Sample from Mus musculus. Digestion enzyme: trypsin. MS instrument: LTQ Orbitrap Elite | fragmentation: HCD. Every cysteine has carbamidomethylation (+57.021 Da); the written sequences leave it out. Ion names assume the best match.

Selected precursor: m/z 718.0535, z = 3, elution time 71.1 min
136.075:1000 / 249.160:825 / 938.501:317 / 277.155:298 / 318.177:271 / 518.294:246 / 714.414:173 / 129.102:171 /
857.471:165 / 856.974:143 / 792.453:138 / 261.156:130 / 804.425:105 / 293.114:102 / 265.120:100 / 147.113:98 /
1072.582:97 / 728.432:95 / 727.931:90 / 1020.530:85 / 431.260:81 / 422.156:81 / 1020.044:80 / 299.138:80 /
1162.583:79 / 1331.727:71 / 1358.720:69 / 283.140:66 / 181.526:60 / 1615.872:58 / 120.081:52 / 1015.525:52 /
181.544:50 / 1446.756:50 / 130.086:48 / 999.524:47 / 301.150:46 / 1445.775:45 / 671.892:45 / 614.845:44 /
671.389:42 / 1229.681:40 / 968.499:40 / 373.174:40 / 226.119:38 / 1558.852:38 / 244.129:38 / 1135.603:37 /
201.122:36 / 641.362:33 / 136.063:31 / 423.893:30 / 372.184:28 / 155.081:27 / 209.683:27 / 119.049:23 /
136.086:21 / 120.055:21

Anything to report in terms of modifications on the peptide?
No, none.

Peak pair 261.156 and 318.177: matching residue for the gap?
The step is 57.021; glycine (G) has residue mass 57.021 and matches it.

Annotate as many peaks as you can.
147.113  y1
261.156  y2
318.177  y3
431.260  y4
518.294  y5
714.414  y7
1072.582  y10
614.845  y11^2
671.389  y12^2
727.931  y13^2
792.453  y14^2
856.974  y15^2
938.501  y16^2
1020.044  y17^2
277.155  b2
129.102  y1-H2O
130.086  y1-NH3
244.129  y2-NH3
301.150  y3-NH3
249.160  a2
201.122  int. SI
265.120  int. YE-CO
293.114  int. YE
422.156  int. YEE
120.081  F immonium
136.075  Y immonium
671.892  y12^2 M+1
728.432  y13^2 M+1
857.471  y15^2 M+1

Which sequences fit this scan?
LYYEEILRPNFPVSIGNK
Est. probability: 99%

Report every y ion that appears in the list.
y1, y2, y3, y4, y5, y7, y10, y11, y12, y13, y14, y15, y16 and y17.

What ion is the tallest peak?
m/z 136.075 is identified as Y immonium, representing the immonium ion of tyrosine.

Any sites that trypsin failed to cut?
No.

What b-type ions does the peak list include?
b2.